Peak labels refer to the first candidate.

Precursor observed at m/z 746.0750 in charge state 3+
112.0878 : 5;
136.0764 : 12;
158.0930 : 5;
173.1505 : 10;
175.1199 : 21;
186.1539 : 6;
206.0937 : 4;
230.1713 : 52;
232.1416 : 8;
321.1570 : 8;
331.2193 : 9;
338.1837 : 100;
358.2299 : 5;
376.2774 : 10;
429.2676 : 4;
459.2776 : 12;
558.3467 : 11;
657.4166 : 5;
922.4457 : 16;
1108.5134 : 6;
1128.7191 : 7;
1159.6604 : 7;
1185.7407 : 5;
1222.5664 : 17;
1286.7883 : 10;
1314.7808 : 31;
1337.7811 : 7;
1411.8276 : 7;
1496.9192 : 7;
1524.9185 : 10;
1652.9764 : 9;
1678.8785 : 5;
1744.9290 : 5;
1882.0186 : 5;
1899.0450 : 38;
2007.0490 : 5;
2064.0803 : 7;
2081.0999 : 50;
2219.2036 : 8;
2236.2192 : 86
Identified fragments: 112.0878 immonium R-17, 136.0764 immonium Y, 158.0930 y1-17, 175.1199 y1, 230.1713 whole tag, 321.1570 y2-17, 331.2193 b1, 338.1837 y2, 459.2776 b2, 558.3467 b3, 657.4166 b4, 922.4457 y7, 1108.5134 y9, 1128.7191 b6, 1185.7407 b7, 1286.7883 a8, 1314.7808 b8, 1411.8276 b9, 1496.9192 a10, 1524.9185 b10, 1652.9764 b11, 1678.8785 y12, 1882.0186 b13-17, 1899.0450 b13, 2236.2192 parent
Peptide candidates:
1) [+229.1629]-TQVVNK[+229.1629]GEPIQMDYR, 0.98
Chemical formula: C92[13C]8H164N24[15N]2O29S | Calculated mass: 2235.2087 Da | Precursor error: -2.5 ppm | Cleavages seen: 12 of 14 | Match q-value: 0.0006 | Protein match: ABC transporter substrate-binding protein (ttg2D, Q0K680) | Position in protein: 139-153 | Taxon: Cupriavidus necator | Order not shown by the fragments: N5-K6, M12-D13

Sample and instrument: The sample material stems from Cupriavidus necator H16. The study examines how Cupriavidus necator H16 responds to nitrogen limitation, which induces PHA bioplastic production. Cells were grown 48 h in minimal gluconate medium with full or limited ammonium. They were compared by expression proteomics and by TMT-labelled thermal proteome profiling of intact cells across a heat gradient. Conditions of this sample: strain: H16; material: cells. The protein sample was treated with trypsin for digestion. The measurements were made on Q Exactive. Multiply charged fragments may be listed at their singly charged m/z, since the data were charge-deconvoluted.